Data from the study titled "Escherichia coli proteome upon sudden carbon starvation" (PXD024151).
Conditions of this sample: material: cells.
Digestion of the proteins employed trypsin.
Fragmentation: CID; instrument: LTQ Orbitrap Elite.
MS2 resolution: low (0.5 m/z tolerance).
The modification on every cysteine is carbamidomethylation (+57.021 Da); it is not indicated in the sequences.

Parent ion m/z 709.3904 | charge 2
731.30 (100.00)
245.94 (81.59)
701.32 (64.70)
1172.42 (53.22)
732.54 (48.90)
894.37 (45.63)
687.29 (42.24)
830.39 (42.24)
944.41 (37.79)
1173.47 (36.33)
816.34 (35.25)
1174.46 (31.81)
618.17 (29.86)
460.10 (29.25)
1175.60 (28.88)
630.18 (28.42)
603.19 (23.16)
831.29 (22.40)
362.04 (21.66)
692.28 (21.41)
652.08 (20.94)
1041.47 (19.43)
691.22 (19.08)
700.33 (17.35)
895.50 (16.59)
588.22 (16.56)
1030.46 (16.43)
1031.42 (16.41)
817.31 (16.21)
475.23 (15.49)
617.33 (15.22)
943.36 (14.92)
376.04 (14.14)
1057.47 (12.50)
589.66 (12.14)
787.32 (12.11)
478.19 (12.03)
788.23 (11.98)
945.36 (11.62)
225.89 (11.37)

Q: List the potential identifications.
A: DKGSSLVTGIVDAR (0.99)

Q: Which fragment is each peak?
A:
b2-H2O: 225.89
y2: 245.94
y4: 460.10
b5: 475.23
b6: 588.22
y6: 630.18
b7: 687.29
precursor-H2O²⁺: 700.33
precursor-NH3²⁺: 701.32
y7: 731.30
y8: 830.39
y8 isotope: 831.29
y9: 943.36
y10: 1030.46
b11: 1057.47
b12: 1172.42
b12 isotope: 1173.47
y12: 1174.46
y12 isotope: 1175.60

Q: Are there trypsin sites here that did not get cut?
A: Yes, 1; the enzyme did not cut after K2.

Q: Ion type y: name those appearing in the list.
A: y2, y4, y6, y7, y8, y9, y10 and y12.

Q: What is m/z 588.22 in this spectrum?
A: Peak m/z 588.22 -> b6: the first 6 residues (DKGSSL), charge 1+.

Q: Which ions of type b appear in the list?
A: b5, b6, b7, b11 and b12.